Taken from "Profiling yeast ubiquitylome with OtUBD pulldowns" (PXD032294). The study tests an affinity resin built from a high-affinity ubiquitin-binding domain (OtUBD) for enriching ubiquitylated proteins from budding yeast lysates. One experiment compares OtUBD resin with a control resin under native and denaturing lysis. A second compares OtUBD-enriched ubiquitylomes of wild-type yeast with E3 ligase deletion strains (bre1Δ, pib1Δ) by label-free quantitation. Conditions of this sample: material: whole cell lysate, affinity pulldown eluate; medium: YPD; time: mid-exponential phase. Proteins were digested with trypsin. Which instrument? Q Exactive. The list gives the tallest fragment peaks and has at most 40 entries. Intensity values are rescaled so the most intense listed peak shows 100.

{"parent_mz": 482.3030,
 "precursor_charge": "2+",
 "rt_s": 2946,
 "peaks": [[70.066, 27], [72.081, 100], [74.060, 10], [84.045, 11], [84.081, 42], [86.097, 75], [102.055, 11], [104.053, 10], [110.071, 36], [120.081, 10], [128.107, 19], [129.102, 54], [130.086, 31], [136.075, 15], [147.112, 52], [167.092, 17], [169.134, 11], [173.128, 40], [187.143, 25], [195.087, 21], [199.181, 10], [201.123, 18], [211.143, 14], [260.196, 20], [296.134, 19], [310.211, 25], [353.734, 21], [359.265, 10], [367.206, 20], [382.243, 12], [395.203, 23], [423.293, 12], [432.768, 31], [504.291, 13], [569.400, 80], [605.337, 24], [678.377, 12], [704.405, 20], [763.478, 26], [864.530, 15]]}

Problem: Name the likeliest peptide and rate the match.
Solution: VTGHPLVLK [0.99]

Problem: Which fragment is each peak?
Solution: y1 at 147.112, y2 at 260.196, y3 at 359.265, y5 at 569.400, y6(2+) at 353.734, y7 at 763.478, y7(2+) at 382.243, y8 at 864.530, y8(2+) at 432.768, b2 at 201.123, b4 at 395.203, b6 at 605.337, b7 at 704.405, y1-H2O at 129.102, y1-NH3 at 130.086, a2 at 173.128, a4 at 367.206, internal GH-CO at 167.092, internal GH at 195.087, internal PL at 211.143, internal TGH at 296.134, internal PLV at 310.211, internal PLVL at 423.293, imm P at 70.066, imm V at 72.081, imm T at 74.060, imm K-NH3 at 84.081, imm L/I at 86.097, imm H at 110.071